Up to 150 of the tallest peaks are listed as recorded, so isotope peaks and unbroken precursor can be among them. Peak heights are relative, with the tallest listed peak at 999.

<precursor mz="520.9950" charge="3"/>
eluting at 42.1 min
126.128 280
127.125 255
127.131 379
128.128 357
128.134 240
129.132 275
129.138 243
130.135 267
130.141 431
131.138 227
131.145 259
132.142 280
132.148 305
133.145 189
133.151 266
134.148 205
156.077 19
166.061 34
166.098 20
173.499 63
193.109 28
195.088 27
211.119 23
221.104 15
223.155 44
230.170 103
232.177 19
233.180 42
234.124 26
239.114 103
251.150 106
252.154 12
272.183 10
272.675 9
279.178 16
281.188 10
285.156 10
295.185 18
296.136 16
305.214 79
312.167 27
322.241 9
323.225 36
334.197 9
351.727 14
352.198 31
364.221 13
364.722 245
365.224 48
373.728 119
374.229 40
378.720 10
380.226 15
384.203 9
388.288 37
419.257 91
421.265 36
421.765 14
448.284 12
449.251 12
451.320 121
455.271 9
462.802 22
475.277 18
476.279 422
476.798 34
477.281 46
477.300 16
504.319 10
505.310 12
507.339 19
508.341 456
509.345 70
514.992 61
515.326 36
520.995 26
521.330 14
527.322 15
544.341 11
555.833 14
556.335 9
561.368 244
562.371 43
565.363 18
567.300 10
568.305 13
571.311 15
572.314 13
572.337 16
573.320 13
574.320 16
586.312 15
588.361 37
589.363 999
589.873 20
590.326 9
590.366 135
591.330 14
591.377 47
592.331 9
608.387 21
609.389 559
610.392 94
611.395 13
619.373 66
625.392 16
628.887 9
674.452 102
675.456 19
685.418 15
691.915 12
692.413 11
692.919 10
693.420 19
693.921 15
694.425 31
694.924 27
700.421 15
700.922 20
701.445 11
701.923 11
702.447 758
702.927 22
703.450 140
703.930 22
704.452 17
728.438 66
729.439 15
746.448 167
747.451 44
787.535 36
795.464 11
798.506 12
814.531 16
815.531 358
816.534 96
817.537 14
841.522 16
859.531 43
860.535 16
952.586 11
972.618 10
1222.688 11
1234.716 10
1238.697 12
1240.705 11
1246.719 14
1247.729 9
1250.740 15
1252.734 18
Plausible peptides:
* [+304.2071]-NGLILHTGK[+304.2071], 99%
Modified residues: a TMTpro tag on the N-terminus and a TMTpro tag on K9
Formula: C58[13C]14H123N15[15N]4O18
Calculated mass: 1559.9645 Da
Bonds covered: 8 of 8
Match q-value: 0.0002
Measured neutral mass: 1559.963 Da
Labelled peaks: tag reporter (126.13) | tag reporter (127.13) | tag reporter (127.13) | tag reporter (128.13) | tag reporter (128.13) | tag reporter (129.13) | tag reporter (129.14) | tag reporter (130.14) | tag reporter (130.14) | tag reporter (131.14) | tag reporter (131.15) | tag reporter (132.14) | tag reporter (132.15) | tag reporter (133.15) | tag reporter (133.15) | tag reporter (134.15) | int HT-CO (211.12) | int HT-H2O (221.10) | int LH-CO (223.16) | int HT (239.11) | int LH (251.15) | int LH 13C (252.15) | int HTG (296.14) | cleaved tag (305.21) | int LHT (352.20) | y4-H2O++ (364.72) | y4-H2O++ 13C (365.22) | y4++ (373.73) | y4++ 13C (374.23) | b1 (419.26) | y5-H2O++ (421.27) | y5-H2O++ 13C (421.77) | a2 (448.28) | y1 (451.32) | b2 (476.28) | b6++ (476.80) | b2 13C (477.28) | b6++ 13C (477.30) | y2 (508.34) | y2 13C (509.35) | prec-H2O+++ (514.99) | prec-H2O+++ 13C (515.33) | prec+++ (521.00) | prec+++ 13C (521.33) | b7++ (527.32) | b8++ (555.83) | b8++ 13C (556.34) | a3 (561.37) | a3 13C (562.37) | b3-NH3 (572.34) | b3 (589.36) | b3 13C (590.37) | y3-H2O (591.38) | y3 (609.39) | y3 13C (610.39) | y3 13C2 (611.40) | a4 (674.45) | a4 13C (675.46) | b4-NH3 (685.42) | b4 (702.45) | b4 13C (703.45) | b4 13C2 (704.45) | y4-H2O (728.44) | y4-H2O 13C (729.44) | y4 (746.45) | y4 13C (747.45) | a5 (787.54) | b5-NH3 (798.51) | b5 (815.53) | b5 13C (816.53) | b5 13C2 (817.54) | y5-H2O (841.52) | y5 (859.53) | y5 13C (860.54) | b6 (952.59) | y6 (972.62)

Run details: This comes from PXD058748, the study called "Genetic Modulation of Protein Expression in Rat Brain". The sample analysed here came from Rattus norvegicus. Sample details: material: whole brain. Protein cleavage by trypsin. The measurements used Orbitrap Fusion as the mass spectrometer and HCD for fragmentation.